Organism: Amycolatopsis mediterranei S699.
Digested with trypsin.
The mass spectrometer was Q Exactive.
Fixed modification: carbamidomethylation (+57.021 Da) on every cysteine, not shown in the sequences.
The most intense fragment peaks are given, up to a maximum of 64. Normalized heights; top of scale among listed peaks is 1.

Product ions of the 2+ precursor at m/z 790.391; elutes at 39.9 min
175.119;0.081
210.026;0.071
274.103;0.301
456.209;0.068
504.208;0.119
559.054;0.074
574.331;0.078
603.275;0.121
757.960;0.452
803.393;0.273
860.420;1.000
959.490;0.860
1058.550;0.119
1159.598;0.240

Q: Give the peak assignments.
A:
175.119  y1 +R
574.331  y6
803.393  y9 +GGD
860.420  y10 +G
959.490  y11 +V
1058.550  y12 +V
1159.598  y13 +T
274.103  b3 +SDA
504.208  b5-H2O
603.275  b6-H2O

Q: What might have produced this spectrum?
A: SDAFTVVGGGDSAAAVR
Match confidence: confident, 99%
Other contenders: none

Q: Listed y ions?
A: y1, y6, y9, y10, y11, y12 and y13.

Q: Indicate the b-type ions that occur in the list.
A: b3.